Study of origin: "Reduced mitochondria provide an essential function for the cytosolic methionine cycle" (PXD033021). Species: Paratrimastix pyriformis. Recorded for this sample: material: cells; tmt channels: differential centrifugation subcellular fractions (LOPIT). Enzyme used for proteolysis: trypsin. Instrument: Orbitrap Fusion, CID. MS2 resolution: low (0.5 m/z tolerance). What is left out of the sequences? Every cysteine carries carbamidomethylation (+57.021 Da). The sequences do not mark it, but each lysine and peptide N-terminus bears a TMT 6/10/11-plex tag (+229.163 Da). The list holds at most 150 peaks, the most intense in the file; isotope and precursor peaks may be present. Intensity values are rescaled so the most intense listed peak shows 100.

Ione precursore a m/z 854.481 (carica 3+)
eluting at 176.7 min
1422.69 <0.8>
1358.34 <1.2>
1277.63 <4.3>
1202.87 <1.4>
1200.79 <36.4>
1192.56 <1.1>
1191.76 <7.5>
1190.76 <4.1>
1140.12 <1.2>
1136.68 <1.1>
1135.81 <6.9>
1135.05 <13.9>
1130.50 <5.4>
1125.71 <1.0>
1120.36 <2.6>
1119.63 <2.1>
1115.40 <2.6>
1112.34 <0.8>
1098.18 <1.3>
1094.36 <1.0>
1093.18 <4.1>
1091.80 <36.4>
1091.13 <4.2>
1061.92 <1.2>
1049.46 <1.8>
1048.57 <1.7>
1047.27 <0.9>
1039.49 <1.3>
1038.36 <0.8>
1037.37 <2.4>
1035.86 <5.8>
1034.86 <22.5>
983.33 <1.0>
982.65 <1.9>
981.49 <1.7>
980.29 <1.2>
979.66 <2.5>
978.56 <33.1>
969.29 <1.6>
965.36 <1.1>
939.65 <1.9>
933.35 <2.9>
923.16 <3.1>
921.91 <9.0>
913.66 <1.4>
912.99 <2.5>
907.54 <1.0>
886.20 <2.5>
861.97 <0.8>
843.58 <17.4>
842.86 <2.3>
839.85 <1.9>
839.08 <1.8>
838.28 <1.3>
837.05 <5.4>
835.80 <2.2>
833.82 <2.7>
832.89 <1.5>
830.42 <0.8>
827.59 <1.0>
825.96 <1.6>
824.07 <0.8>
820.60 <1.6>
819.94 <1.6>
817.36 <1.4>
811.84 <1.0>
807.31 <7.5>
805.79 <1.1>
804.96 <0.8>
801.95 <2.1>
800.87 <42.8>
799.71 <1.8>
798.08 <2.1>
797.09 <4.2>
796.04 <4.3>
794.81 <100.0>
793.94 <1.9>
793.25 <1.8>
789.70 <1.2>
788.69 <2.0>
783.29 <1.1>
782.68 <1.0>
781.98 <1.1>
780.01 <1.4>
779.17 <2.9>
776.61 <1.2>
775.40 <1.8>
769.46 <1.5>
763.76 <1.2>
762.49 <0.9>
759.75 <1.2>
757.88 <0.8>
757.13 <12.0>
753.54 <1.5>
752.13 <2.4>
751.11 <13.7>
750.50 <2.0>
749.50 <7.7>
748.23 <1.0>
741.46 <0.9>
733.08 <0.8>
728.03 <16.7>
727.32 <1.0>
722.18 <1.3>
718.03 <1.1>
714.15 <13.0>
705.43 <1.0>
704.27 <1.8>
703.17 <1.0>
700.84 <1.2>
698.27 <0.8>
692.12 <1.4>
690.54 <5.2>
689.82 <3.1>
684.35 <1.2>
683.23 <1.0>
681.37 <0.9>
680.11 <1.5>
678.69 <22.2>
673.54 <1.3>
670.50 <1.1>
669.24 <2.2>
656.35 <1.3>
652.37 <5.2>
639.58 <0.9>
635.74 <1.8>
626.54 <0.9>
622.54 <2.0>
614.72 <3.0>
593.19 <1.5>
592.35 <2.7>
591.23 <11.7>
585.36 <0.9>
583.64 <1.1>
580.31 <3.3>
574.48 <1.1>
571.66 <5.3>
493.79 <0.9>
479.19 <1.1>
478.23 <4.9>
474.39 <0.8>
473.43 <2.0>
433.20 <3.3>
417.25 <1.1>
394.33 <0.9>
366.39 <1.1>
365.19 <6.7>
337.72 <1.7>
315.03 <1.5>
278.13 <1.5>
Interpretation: SKPEGIATLAADSAAILLSM(+15.99)Q 98%
PTMs: oxidation on M20
Chemical formula: C106[13C]8H195N25[15N]2O36S
Monoisotopic mass: 2560.4188 Da
Intensity explained: 19%
Backbone bonds with an ion: 9 of 20
Taxon: Paratrimastix pyriformis
Observed mass: 2560.421 Da
Fragment assignments: b9²⁺ = 678.69, b10²⁺ = 714.15, b11²⁺ = 749.50, b14²⁺ = 886.20, b15²⁺ = 921.91, b16²⁺ = 978.56, b17²⁺ = 1034.86, b18²⁺ = 1091.13, b19²⁺ = 1135.05